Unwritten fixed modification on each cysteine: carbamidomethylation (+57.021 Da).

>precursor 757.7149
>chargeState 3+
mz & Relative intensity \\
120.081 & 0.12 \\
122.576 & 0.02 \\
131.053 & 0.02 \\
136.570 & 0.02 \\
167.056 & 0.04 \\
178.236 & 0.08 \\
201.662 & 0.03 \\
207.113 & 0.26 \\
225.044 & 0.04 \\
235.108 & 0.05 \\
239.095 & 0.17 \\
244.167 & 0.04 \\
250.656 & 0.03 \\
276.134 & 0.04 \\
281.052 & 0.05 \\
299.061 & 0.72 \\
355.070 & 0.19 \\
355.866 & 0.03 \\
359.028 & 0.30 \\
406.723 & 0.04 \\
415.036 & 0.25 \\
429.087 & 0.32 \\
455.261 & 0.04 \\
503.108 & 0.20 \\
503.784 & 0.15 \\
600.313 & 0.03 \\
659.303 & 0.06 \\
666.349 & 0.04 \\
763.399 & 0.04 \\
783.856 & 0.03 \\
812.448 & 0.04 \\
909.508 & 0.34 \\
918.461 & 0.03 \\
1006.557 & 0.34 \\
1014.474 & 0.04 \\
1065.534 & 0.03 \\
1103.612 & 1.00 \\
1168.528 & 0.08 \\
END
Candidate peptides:
- SFFQSTGDINAPPPPVDEKPK (confidence 90%)
Modified residues: none; Molecular formula: C103H155N25O33; Calculated monoisotopic mass: 2270.1219 Da; Precursor error: +0.4 ppm; Intensity explained: 49%; Backbone bonds with an ion: 6 of 20; Neutral mass: 2270.123 Da; Residues the ladder does not order: S1-F2, F3-A11, P15-K19, P20-K21
Ions assigned: immonium F 120.081; a2 207.113; b2 235.108; y2 244.167; int FQ 276.134; y7(2+) 406.723; y8(2+) 455.261; y9(2+) 503.784; int PPVDEK 666.349; y7 812.448; y8 909.508; y9 1006.557; b19(2+) 1014.474; y10 1103.612; b11 1168.528

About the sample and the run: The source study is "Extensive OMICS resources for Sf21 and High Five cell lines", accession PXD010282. Species listed for the study: Spodoptera frugiperda and Trichoplusia ni. Sample details: strain: High Five; material: cells; extract: tryptic peptides, high pH reversed-phase prefractionated; method: MaxQuant Andromeda peak list, HCD FTMS. The digesting enzyme was trypsin. Charge deconvolution was applied to those fragments whose charge was readable.